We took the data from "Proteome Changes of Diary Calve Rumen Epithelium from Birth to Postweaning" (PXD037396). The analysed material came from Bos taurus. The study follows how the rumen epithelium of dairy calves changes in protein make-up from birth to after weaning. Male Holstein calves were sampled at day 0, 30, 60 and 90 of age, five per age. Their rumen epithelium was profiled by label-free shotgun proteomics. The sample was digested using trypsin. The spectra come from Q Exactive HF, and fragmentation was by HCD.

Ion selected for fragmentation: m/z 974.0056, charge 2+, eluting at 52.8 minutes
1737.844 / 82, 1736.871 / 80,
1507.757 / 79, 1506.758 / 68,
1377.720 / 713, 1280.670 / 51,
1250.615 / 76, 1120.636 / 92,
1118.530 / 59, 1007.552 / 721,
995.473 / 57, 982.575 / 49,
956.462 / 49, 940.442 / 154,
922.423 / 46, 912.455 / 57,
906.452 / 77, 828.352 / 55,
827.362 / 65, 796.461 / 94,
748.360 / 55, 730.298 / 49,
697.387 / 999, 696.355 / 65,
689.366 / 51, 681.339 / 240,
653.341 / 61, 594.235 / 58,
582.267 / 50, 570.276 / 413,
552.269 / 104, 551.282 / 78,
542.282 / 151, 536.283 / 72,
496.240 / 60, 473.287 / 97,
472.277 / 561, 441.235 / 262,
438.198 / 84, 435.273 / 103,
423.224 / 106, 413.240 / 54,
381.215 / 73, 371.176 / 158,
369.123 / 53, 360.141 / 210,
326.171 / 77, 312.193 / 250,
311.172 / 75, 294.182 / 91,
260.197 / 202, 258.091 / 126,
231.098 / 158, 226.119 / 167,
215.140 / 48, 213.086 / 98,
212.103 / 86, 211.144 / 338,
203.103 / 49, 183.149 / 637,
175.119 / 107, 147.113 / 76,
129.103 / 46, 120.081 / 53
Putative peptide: PITEEPC[+57.0215]LPNVPQPDIK - 99%
Modifications: carbamidomethylation on C7
Monoisotopic mass: 1945.9819 Da
Intensity explained: 86%
Cleavages seen: 12 of 16
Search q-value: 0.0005
Protein: Uncharacterized protein (LOC783113, A0A3Q1LK53)
Location: 37-53
Protein's organism: Bos taurus
Termini: one end was not made by the enzyme
Order taken from the database: P1-I2, P9-N10, P12-Q13, P14-D15
Peak identities: 697.39 = y6 | 1007.55 = y9 | 1377.72 = y12 | 183.15 = a2 | 472.28 = y4 | 570.28 = b5 | 211.14 = b2 | 441.24 = b4 | 312.19 = b3 | 681.34 = PC[+57.0215]LPNV internal | 360.14 = TEE internal | 260.20 = y2 | 226.12 = PQ internal | 371.18 = PC[+57.0215]L internal | 231.10 = TE internal | 940.44 = b8 | 542.28 = a5 | 258.09 = PC[+57.0215] internal | 423.22 = b4-18 | 552.27 = b5-18 | 213.09 = PD internal | 796.46 = y7 | 1120.64 = y10 | 294.18 = b3-18 | 212.10 = PN internal | 438.20 = PQPD internal | 1736.87 = y15 | 1507.76 = y13 isotope | 551.28 = PQPDI internal | 326.17 = PDI internal | 147.11 = y1 | 1250.62 = b11 | 311.17 = PNV internal | 536.28 = PNVPQ internal | 1506.76 = y13 | 827.36 = b7 | 912.46 = a8 | 413.24 = a4 | 689.37 = y12^2+ | 1280.67 = y11 | 582.27 = PC[+57.0215]LPN internal | 203.10 = TE-28 internal | 215.14 = IT internal | 129.10 = y1-18